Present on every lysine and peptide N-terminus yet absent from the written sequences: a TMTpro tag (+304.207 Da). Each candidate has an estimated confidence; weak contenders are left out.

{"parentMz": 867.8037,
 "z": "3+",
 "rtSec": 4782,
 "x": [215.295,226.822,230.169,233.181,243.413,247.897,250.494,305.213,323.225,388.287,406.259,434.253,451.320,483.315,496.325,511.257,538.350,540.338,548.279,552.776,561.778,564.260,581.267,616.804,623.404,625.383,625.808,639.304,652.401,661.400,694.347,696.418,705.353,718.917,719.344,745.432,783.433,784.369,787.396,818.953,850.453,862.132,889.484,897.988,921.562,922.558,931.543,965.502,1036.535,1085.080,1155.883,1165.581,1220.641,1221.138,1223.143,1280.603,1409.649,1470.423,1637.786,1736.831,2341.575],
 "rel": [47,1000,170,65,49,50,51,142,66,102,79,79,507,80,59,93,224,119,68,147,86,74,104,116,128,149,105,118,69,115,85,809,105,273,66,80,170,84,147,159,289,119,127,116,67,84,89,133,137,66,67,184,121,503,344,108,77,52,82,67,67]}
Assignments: y4 = 581.27 | y5 +I = 694.35 | y8 +ASI = 965.50 | y9 +A = 1036.54 | y10 +E = 1165.58 | y11 +D = 1280.60 | y12 +E = 1409.65 | b1 +E = 434.25 | b3²⁺ +KV = 483.32 | b4²⁺ +N = 540.34 | b6²⁺ +LE = 661.40 | b7²⁺ +D = 718.92 | b8²⁺ +E = 783.43 | b9²⁺ +A = 818.95 | b11²⁺ +AS = 897.99 | b6-H2O²⁺ = 652.40 | b11-NH3²⁺ = 889.48 | a1 = 406.26 | prec-NH3³⁺ = 862.13 | cleaved tag = 305.21
Sequences that fit: {"EKVNLEDEAASIIYQDR": 0.99}
Modified residues: only the fixed ones
Molecular formula: C101[13C]14H187N25[15N]4O38
Calculated mass: 2600.3943 Da
Mass error: -1.9 ppm
Intensity explained: 27%
Cleavages seen: 11 of 16
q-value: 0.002
Stretches of unproven order: K2-V3, A10-S11, Y14-R17

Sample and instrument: Organism(s): Bdellovibrio bacteriovorus HD100. Recorded for this sample: strain: HD100 and K-12 MG1655; material: cell pellet; genotype: wild type; medium: Ca/HEPES buffer. Protease for the digest: trypsin. Instrument of acquisition: Orbitrap Fusion Lumos.